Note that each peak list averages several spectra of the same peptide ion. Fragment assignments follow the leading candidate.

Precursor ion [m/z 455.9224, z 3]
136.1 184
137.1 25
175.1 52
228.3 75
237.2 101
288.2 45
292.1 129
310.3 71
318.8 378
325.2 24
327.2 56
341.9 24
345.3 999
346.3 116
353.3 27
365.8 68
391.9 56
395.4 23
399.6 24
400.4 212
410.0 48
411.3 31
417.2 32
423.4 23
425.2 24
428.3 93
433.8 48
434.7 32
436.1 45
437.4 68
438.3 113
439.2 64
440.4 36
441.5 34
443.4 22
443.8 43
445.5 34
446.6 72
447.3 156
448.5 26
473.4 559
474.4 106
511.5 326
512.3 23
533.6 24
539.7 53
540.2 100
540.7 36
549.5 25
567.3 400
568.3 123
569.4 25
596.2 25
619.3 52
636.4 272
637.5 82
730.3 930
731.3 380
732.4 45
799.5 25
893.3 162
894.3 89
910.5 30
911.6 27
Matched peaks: [(136.1, "imm(Y)"), (175.1, "y1+"), (288.2, "y2+"), (318.8, "y5++"), (327.2, "y3-H2O+"), (345.3, "y3+"), (353.3, "b4+"), (400.4, "y6++"), (438.3, "b8-H2O++"), (447.3, "b8++"), (473.4, "y4+"), (474.4, "y4+ isotope"), (511.5, "b9++"), (540.2, "b10++"), (567.3, "b6+"), (568.3, "b6+ isotope"), (636.4, "y5+"), (637.5, "y5+ isotope"), (730.3, "b7+"), (731.3, "b7+ isotope"), (799.5, "y6+"), (893.3, "b8+"), (894.3, "b8+ isotope")]
ID: VPGVTLYYQGLR
Probability: 99%
Next best: nothing close
PTMs: none
Bonds covered: 7 of 11
From protein: Vitellogenin-1 (VTG1, P87498)
Residues: 1591-1602
Organism: Gallus gallus

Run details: The sample comes from Gallus gallus. The peptide ions were fragmented by CID. The fragment scans are low resolution (about ±0.5 m/z).